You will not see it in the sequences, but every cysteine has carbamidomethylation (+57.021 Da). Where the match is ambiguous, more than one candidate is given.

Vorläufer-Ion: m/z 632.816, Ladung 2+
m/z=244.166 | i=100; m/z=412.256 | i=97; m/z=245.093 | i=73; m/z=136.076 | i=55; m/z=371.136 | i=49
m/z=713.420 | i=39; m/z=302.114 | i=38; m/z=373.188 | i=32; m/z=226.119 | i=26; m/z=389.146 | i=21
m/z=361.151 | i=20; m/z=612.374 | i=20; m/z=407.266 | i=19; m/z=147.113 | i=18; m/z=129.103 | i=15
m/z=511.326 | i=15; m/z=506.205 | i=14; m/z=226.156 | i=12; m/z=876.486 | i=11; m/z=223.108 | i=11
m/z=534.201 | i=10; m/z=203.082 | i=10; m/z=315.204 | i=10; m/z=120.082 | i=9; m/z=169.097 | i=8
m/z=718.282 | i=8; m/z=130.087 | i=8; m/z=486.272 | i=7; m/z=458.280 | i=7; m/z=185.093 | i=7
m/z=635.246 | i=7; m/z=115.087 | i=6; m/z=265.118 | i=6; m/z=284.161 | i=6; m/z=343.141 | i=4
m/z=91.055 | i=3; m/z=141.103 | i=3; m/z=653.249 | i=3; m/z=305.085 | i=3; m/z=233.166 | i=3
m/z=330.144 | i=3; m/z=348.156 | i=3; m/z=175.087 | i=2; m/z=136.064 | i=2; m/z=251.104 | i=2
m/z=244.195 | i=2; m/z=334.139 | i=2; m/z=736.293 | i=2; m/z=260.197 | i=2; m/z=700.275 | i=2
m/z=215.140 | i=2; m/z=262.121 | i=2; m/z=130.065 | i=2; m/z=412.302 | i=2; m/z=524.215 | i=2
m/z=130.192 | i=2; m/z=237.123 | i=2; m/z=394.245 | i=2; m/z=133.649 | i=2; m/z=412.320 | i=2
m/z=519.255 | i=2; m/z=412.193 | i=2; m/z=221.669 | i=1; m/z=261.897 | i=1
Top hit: FN[Ammonia-loss]GSYTTVPAPK, 0.75
Precursor neutral mass: 1263.617 Da
Peak assignments:
120.08,F immonium
129.10,y_1-18
130.09,y_1-17
136.08,Y immonium
141.10,PA-28 internal
147.11,y_1
169.10,PA internal
223.11,SY-28 internal
226.16,y_2-18
237.12,YT-28 internal
244.17,y_2
245.09,b_2
251.10,SY internal
265.12,YT internal
302.11,b_3
315.20,y_3
361.15,a_4
371.14,b_4-18
389.15,b_4
394.25,y_4-18
412.26,y_4
511.33,y_5
534.20,b_5-18
612.37,y_6
635.25,b_6-18
713.42,y_7
736.29,b_7-18
876.49,y_8

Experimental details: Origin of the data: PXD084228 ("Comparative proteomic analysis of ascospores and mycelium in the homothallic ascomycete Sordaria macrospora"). Organism(s): Sordaria macrospora. Proteins were cut into peptides with trypsin. Note that the data were acquired on Q Exactive HF with HCD fragmentation.